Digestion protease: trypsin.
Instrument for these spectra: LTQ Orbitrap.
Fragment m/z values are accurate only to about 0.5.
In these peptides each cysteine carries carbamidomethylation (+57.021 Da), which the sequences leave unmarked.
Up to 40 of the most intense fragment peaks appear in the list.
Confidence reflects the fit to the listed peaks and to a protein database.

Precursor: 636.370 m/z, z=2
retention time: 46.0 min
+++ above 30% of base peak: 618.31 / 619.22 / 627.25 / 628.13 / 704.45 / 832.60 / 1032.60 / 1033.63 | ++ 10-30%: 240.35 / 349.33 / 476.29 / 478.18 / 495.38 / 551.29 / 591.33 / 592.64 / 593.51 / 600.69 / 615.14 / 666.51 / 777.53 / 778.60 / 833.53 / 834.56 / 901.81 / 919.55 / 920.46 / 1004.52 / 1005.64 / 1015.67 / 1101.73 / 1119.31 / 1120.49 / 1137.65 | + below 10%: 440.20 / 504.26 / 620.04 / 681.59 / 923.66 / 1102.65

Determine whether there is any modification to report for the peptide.
Modified: yes (a heavy SILAC label on R1 and a heavy SILAC label on K11).

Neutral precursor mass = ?
(m/z − 1.00728) × 2 = 1270.725 Da.

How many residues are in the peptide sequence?
Number of residues: 11.

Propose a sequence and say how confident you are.
1) R(+6)GEELLQSLSK(+6) - near certain, 99%

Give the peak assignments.
240.35 is y2; 349.33 is b3; 440.20 is y4; 478.18 is b4; 591.33 is b5; 627.25 is precursor-H2O^2; 681.59 is y6; 704.45 is b6; 777.53 is y7-NH3; 778.60 is y7-NH3+i; 832.60 is b7; 833.53 is b7+i; 919.55 is b8; 923.66 is y8; 1015.67 is b9-NH3; 1032.60 is b9; 1033.63 is b9+i; 1101.73 is b10-H2O

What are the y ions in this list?
y2, y4, y6 and y8.

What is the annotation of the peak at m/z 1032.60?
The ion b9 gives the peak at m/z 1032.60; it corresponds to the first 9 residues (RGEELLQSL), charge 1+.